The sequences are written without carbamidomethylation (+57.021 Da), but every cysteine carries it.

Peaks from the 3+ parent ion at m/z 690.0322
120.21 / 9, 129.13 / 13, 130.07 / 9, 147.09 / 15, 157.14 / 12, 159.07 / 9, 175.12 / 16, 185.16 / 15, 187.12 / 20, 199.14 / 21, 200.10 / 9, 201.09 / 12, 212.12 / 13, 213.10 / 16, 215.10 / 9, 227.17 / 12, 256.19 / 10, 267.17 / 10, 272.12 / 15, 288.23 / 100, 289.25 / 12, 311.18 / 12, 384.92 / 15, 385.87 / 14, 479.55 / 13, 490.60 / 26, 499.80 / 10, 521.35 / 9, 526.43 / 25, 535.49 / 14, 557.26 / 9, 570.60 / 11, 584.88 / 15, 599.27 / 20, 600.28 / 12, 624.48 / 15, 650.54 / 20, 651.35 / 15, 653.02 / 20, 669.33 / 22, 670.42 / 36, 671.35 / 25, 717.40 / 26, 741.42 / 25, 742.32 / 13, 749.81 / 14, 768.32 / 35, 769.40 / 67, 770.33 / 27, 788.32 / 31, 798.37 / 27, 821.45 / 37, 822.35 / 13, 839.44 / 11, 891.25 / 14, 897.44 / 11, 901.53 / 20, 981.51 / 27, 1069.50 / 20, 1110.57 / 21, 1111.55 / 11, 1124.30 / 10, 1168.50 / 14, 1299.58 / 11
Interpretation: RDTLIAVPDEHGLTFDIR [almost certain, 99%]
Formula: C91H146N26O29 | Monoisotopic mass: 2067.0749 Da | Explained intensity: 49% | Bonds covered: 12 of 17 | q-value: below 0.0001 | Taxon: Mycolicibacterium smegmatis | Residues the ladder does not order: R1-D2, P8-D9, T14-D16
Matched peaks:
120.21	imm(F)
129.13	a1
157.14	y1-H2O
175.12	y1
187.12	b3(2+)
272.12	b2
288.23	y2
599.27	b5
624.48	b11(2+)
650.54	y11(2+)
651.35	y5
653.02	b12(2+)
670.42	b6
741.42	a7
769.40	b7
770.33	b7 isotope
821.45	y7
822.35	y7 isotope
891.25	b16(2+)
981.51	b9
1069.50	y9-H2O
1110.57	b10
1111.55	b10 isotope
1299.58	y11

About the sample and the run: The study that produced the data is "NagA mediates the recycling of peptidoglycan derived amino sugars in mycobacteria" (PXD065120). The sample material stems from Mycolicibacterium smegmatis. Sample details: material: whole cells; medium: Middlebrook 7H9; time: mid-exponential phase (OD600 0.8); genotype: nagA deletion mutant. The digest was prepared with trypsin. Measurements were performed with Orbitrap Fusion as the instrument. MS2 resolution: low (0.5 m/z tolerance).